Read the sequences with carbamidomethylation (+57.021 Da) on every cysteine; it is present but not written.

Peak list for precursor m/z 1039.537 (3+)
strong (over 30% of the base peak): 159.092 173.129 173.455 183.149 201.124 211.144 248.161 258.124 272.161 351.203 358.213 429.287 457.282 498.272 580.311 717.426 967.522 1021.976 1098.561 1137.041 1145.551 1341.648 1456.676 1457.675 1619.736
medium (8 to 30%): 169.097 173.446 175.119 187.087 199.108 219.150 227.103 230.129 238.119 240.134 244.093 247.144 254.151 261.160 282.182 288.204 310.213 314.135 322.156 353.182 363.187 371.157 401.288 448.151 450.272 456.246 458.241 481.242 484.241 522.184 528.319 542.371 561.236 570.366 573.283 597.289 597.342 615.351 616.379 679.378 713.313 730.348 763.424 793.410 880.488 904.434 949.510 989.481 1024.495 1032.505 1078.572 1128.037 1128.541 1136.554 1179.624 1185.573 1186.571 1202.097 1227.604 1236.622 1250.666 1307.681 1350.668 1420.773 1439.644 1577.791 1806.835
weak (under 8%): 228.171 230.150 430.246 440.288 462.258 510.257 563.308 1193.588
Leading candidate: VSAPLFVIPESGLNDNLNGTERPVSFDTK (99%)
Modified residues: none | Formula: C138H218N36O46 | From protein: Aspartate--ammonia ligase (asnA, P58824) | Position in protein: 36-64 | Species: Fusobacterium nucleatum | Residues whose order the peaks leave open: V1-F6, P9-E10, S11-D15, N16-L17, G19-E21, P23-V24, T28-K29
Ions assigned:
248.161,y2
363.187,y3
510.257,y4
597.289,y5
793.410,y7
949.510,y8
1236.622,y11
1350.668,y12
1577.791,y14
1032.505,y19++
1145.551,y21++
1202.097,y22++
615.351,b6
1136.554,y21-H2O++
1137.041,y21-NH3++
1193.588,y22-NH3++
169.097,b2-H2O
240.134,b3-H2O
450.272,b5-H2O
597.342,b6-H2O
230.150,a3
282.182,int APL
310.213,int VIP
314.135,int PES
358.213,int PLF
371.157,int PESG
457.282,int PLFV
484.241,int PESGL
570.366,int PLFVI
Probably co-isolated: TVAWYDNEMSYTSQLIR (2+, m/z 1038.99): y1 175.119, b2 201.124, b3 272.161, y2 288.204, y3 401.288, b4 458.241, y5 616.379, y6 717.426, y7 880.488, y8 967.522, y9 1098.561, y10 1227.604, y11 1341.648, y12 1456.676, y13 1619.736

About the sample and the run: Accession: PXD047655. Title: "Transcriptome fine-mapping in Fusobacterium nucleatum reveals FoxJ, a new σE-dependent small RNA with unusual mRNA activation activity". The material is from Fusobacterium nucleatum subsp. nucleatum ATCC 23726. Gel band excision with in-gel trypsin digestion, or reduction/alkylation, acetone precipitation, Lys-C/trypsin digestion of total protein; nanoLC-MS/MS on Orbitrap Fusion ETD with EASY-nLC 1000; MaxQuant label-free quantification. The sample: strain: ATCC 23726; material: cells; genome: NZ_CP028109.1. The sample was digested using trypsin. The peptide ions were fragmented by HCD; the mass spectrometer was Orbitrap Fusion.